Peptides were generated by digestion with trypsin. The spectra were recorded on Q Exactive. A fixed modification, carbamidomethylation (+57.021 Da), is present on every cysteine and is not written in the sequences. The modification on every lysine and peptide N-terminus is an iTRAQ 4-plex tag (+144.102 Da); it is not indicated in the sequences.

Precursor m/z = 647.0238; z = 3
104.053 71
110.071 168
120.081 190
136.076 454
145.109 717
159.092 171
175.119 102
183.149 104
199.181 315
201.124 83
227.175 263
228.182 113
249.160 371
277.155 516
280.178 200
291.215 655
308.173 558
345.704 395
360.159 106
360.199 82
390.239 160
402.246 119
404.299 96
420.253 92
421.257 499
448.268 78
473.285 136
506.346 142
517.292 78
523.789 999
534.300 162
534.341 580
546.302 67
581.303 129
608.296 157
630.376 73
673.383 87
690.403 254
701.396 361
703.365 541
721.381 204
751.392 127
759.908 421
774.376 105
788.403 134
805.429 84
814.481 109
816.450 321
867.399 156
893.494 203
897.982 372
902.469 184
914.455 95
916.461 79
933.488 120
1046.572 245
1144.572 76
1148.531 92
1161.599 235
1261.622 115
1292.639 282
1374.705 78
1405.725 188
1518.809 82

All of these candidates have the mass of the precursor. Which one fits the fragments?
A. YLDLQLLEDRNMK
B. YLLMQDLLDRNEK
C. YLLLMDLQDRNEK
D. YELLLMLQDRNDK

Option C: YLLLMDLQDRNEK. The number of matched b and y ions is 6 for A, 14 for B, 21 for C and 3 for D.

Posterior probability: 99%
Peak identities: 523.789 -> y7++, 145.109 -> intact tag, 291.215 -> y1+, 534.341 -> b3+, 308.173 -> b1+, 703.365 -> y10++, 421.257 -> b2+, 136.076 -> imm Y, 759.908 -> y11++, 345.704 -> y4++, 816.450 -> y12++, 199.181 -> internal LL-CO, 1292.639 -> y9+, 227.175 -> internal LL, 690.403 -> y4+, 1046.572 -> y7+, 1161.599 -> y8+, 893.494 -> b6+, 280.178 -> a1+, 1405.725 -> y10+, 534.300 -> y3+, 506.346 -> a3+, 788.403 -> y5-NH3+, 581.303 -> y8++, 933.488 -> y6+, 402.246 -> y2-H2O+, 360.159 -> internal LMD, 420.253 -> y2+, 805.429 -> y5+, 1518.809 -> y11+, 916.461 -> y6-NH3+, 1144.572 -> y8-NH3+, 104.053 -> imm M